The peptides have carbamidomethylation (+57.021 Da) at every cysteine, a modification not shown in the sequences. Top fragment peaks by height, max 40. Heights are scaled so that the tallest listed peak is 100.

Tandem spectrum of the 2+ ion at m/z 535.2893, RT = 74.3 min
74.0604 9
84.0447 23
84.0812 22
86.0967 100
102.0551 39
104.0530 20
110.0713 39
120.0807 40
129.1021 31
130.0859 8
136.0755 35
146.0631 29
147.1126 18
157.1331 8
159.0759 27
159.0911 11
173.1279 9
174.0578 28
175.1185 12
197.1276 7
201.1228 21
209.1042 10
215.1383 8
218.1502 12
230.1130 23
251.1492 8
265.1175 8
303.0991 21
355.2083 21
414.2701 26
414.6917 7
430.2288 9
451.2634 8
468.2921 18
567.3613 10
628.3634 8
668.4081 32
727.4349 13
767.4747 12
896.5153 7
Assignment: [+42.0106]-MEVTVLHAK
Conf.: 99%
Molecular formula: C47H80N12O14S
Precursor error: +0.3 ppm
Explained intensity: 69%
Cleavages seen: 8 of 8
Peak assignments:
m/z 74.06: immonium T
m/z 84.04: immonium E-H2O
m/z 84.08: immonium K-NH3
m/z 86.10: immonium L/I
m/z 102.06: immonium E
m/z 104.05: immonium M
m/z 110.07: immonium H
m/z 129.10: y1-H2O
m/z 130.09: y1-NH3
m/z 146.06: a1
m/z 147.11: y1
m/z 174.06: b1
m/z 201.12: y2-NH3
m/z 209.10: int HA
m/z 218.15: y2
m/z 251.15: int LH
m/z 303.10: b2
m/z 355.21: y3
m/z 451.26: y4-NH3
m/z 468.29: y4
m/z 567.36: y5
m/z 668.41: y6
m/z 767.47: y7
m/z 896.52: y8

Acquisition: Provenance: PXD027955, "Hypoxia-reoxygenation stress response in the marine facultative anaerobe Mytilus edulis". The sample originates from Mytilus edulis. Sample details: material: digestive gland mitochondria; extract: phosphoprotein enrichment; treatment: normoxic control. The peptides result from digestion with trypsin. Spectra from Q Exactive.